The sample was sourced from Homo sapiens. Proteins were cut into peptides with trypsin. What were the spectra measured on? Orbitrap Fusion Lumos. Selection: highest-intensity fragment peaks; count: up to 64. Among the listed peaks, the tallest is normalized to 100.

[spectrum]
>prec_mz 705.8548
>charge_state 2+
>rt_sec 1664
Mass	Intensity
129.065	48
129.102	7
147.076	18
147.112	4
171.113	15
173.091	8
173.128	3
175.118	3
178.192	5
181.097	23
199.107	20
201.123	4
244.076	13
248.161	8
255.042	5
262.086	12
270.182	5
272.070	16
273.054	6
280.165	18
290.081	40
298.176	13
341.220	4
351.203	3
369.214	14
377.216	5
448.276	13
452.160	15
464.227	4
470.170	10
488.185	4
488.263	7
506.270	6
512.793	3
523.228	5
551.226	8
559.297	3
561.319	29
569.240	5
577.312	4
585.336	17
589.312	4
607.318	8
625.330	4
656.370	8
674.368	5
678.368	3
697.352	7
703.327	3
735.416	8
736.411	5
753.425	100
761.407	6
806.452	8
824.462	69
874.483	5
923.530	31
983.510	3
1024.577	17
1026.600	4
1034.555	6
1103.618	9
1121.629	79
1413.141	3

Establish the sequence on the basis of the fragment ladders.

A precursor at m/z 705.8548 with charge 2+ means a neutral mass of 1409.695 Da.

From a start of water plus a proton (19.018), the y ions read from the C-terminal end:
y1 147.112: +128.094 = K
y2 248.161: +101.049 = T
y4 448.276: +200.115 = possibly L/I + S, or T + V
y5 585.336: +137.060 = H
y6 656.370: +71.034 = A
y7 753.425: +97.055 = P
y8 824.462: +71.037 = A
y9 923.530: +99.068 = V
y10 1024.577: +101.047 = T
y11 1121.629: +97.052 = P
Between the last y ion and the whole peptide (MH+): 289.07 = possibly C(+57.02) + E

b ions read from the N-terminal end; the starting point is a proton (1.007):
b2 290.081: +289.074 = possibly C(+57.02) + E
b4 488.185: +198.104 = possibly P + T

That gives [289.074 Da]PTVAPAH[200.115 Da]TK; these steps do not settle the rest.

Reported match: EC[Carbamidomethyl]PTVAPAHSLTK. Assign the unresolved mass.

EC[Carbamidomethyl] weighs 289.073, for the gap of 289.074.
SL weighs 200.116, for the gap of 200.115.
Peptide mass: 1409.697 Da (calculated).

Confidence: confident, 99%
Assigned peaks: 147.11: y1, 248.16: y2, 448.28: y4, 585.34: y5, 656.37: y6, 753.43: y7, 377.22: y7++, 824.46: y8, 923.53: y9, 1024.58: y10, 512.79: y10++, 1121.63: y11, 561.32: y11++, 290.08: b2, 488.19: b4, 129.10: y1-H2O, 735.42: y7-H2O, 806.45: y8-H2O, 1103.62: y11-H2O, 272.07: b2-H2O, 470.17: b4-H2O, 569.24: b5-H2O, 262.09: a2, 171.11: internal VA, 173.13: internal TV-CO, 181.10: internal PT-H2O, 199.11: internal PT, 201.12: internal TV, 280.17: internal PTV-H2O, 298.18: internal PTV, 369.21: internal PTVA, 506.27: internal PAHSL, 607.32: internal PAHSLT